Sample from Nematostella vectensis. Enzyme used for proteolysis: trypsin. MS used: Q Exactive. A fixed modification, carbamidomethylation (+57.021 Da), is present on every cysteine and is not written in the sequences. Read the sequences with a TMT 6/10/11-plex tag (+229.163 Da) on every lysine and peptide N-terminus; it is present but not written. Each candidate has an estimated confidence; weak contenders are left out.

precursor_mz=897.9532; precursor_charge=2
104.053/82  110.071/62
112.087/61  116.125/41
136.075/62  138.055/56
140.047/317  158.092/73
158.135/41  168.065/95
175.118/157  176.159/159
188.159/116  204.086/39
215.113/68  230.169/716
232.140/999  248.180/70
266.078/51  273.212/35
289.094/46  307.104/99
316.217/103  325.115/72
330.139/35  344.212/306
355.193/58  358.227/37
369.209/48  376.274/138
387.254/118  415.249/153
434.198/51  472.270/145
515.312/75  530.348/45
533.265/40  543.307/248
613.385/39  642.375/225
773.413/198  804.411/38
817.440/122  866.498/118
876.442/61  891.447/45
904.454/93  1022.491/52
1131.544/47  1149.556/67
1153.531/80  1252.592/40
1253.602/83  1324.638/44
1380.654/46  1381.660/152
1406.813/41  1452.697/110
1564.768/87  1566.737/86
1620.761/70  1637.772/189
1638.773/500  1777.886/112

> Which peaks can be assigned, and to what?
mz,ion
175.118,y1
232.140,y2
434.198,y4
533.265,y5
804.411,y8
891.447,y9
1022.491,y10
1153.531,y11
1252.592,y12
1380.654,y14
344.212,b1
415.249,b2
472.270,b3
543.307,b4
642.375,b5
773.413,b6
904.454,b7
1149.556,b10
158.092,y1-NH3
215.113,y2-NH3
330.139,y3-NH3
1131.544,b10-H2O
316.217,a1
387.254,a2
515.312,a4
104.053,imm. M
112.087,imm. R-NH3
230.169,cleaved tag

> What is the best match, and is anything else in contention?
NAGAVMMSGTIVSDGR
Match confidence: near certain

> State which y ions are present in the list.
y1, y2, y4, y5, y8, y9, y10, y11, y12 and y14.